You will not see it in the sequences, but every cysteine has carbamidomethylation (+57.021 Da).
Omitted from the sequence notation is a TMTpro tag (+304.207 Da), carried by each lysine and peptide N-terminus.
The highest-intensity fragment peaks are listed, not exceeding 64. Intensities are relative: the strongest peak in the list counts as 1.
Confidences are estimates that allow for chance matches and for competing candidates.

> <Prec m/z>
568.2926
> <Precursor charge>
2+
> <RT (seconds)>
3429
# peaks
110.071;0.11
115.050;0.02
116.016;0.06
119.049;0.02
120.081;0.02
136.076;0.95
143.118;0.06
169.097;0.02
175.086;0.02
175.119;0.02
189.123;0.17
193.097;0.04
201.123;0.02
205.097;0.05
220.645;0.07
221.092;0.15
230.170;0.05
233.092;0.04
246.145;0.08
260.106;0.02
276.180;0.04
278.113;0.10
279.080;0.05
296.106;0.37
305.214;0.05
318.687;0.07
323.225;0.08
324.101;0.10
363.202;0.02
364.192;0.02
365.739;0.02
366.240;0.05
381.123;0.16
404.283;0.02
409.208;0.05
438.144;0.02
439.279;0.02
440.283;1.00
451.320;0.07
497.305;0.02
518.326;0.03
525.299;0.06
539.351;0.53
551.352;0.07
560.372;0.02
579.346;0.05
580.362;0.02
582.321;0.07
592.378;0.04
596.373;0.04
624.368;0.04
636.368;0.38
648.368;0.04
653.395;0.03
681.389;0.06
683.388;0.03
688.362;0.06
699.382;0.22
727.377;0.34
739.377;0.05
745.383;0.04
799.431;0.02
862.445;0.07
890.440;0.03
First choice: YVCYGGL, probability 0.75
Observed mass: 1134.571 Da
Assigned peaks: 189.123 -> y2 +GL, 246.145 -> y3 +G, 409.208 -> y4 +Y, 727.377 -> b3 +YVC, 890.440 -> b4 +Y, 440.283 -> a1, 539.351 -> a2, 699.382 -> a3, 862.445 -> a4, 115.050 -> int GG, 193.097 -> int YG-CO, 221.092 -> int YG, 260.106 -> int VC, 278.113 -> int YGG, 296.106 -> int CY-CO, 324.101 -> int CY, 381.123 -> int CYG, 438.144 -> int CYGG, 136.076 -> imm Y, 305.214 -> intact tag

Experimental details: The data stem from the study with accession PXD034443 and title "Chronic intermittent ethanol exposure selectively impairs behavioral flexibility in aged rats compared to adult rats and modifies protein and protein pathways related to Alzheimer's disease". The origin of the sample is Rattus norvegicus. Sample details: material: hippocampus; time: young adult (8 weeks old at start); tmt mix: ethanol gavage and water gavage rats; fraction: 8. Digestion was done with trypsin. The mass spectrometer was Q Exactive HF.